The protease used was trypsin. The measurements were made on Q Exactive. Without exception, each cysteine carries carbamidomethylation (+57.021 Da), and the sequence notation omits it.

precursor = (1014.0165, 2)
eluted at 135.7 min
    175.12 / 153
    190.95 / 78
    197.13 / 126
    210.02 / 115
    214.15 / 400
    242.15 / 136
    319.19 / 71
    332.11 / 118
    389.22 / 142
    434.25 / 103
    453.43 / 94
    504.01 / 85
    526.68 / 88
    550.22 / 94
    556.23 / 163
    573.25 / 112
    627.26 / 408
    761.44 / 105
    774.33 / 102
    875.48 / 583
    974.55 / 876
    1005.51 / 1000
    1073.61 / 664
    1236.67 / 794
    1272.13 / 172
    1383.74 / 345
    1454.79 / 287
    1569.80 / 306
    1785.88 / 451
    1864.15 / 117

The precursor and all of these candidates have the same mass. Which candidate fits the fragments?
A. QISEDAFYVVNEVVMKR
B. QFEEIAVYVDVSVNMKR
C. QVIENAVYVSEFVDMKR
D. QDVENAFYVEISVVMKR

Selected: A, QISEDAFYVVNEVVMKR. Matched ions (b and y): 13 for A, 2 for B, 2 for C and 2 for D.

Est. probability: 99%
Fragment annotation:
y1 175.12
a2 214.15
b2 242.15
int. SED 332.11
y3 434.25
b5-NH3 556.23
b5 573.25
b6-NH3 627.26
y6 761.44
b7-NH3 774.33
y7 875.48
y8 974.55
precursor-NH3²⁺ 1005.51
y9 1073.61
y10 1236.67
y11 1383.74
y12 1454.79
y13 1569.80
y15 1785.88